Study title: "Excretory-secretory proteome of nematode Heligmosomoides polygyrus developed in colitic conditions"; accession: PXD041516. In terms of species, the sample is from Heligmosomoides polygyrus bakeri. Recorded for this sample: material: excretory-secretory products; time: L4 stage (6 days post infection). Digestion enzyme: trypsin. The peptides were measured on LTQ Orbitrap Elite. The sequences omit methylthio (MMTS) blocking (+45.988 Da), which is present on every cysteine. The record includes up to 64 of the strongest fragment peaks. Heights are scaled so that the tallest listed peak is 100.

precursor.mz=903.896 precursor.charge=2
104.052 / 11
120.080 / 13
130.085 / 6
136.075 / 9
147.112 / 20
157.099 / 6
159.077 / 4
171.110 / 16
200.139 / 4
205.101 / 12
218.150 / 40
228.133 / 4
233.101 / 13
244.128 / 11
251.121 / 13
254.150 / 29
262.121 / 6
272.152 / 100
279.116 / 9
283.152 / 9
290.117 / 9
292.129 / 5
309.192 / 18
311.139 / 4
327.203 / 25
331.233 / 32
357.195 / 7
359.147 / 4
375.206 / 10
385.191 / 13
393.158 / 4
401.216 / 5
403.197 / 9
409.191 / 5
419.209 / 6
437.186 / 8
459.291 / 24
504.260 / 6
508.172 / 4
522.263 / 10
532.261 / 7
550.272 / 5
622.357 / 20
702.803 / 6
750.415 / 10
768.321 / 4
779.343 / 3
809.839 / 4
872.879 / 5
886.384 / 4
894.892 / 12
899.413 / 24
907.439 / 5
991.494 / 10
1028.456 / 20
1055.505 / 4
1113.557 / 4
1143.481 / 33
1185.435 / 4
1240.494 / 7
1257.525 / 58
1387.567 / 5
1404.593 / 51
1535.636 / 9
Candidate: LGTMFNDECQYQLAK (99%)
Mods: only the fixed ones; Elemental formula: C77H119N19O25S3; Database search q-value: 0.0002; Observed mass: 1805.777 Da; Residues the ladder does not order: L1-G2
Peak annotations: 104.052: imm. M | 120.080: imm. F | 130.085: y1-NH3 | 136.075: imm. Y | 147.112: y1 | 159.077: int GT | 171.110: b2 | 200.139: y2-H2O | 218.150: y2 | 251.121: int MF-CO | 254.150: b3-H2O | 262.121: int FN | 279.116: int MF | 290.117: int GTM | 292.129: int QY | 331.233: y3 | 375.206: a4 | 385.191: b4-H2O | 393.158: int MFN | 403.197: b4 | 437.186: int GTMF | 459.291: y4 | 532.261: b5-H2O | 550.272: b5 | 622.357: y5 | 702.803: y11++ | 750.415: y6 | 768.321: y12++ | 779.343: b7 | 809.839: y13-H2O++ | 894.892: prec-H2O++ | 899.413: y7 | 1028.456: y8 | 1143.481: y9 | 1185.435: b10 | 1240.494: y10-NH3 | 1257.525: y10 | 1387.567: y11-NH3 | 1404.593: y11 | 1535.636: y12